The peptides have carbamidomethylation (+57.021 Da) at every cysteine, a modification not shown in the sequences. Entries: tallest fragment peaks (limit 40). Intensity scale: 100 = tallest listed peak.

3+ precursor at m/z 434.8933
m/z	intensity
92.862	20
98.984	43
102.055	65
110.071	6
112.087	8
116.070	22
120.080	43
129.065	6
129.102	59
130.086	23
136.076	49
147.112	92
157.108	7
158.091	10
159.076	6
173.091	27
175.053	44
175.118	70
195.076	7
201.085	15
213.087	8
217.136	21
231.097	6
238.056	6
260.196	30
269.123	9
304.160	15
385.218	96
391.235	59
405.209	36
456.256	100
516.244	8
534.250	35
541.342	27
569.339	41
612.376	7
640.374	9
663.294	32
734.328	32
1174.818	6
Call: RLDAIAEETER, probability 0.99
Mods: none; Elemental formula: C53H91N17O21; Calculated mass: 1301.6575 Da; Cleavages seen: 8 of 10; Protein match: DNA gyrase subunit B (gyrB_2, A0A9W6GW22); Observed mass: 1301.658 Da; Order taken from the database: R1-D3
Marked peaks:
  102.06 immonium E
  112.09 immonium R-NH3
  157.11 y1-H2O
  158.09 y1-NH3
  173.09 int. AE-CO
  175.12 y1
  201.09 int. AE
  213.09 int. ET-H2O
  231.10 int. ET
  304.16 y2
  385.22 b3
  405.21 y3
  456.26 b4
  516.24 y4-H2O
  534.25 y4
  541.34 a5
  569.34 b5
  640.37 b6
  663.29 y5
  734.33 y6

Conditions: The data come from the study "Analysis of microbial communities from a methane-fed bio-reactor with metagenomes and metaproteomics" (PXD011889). Recorded for this sample: organism: bioreactor microbial community (Methylocystis, Pseudoxanthomonas, Meiothermus); treatment: methane with selenate as electron acceptor. Enzyme: trypsin. Spectra from Q Exactive Plus, fragmentation method HCD.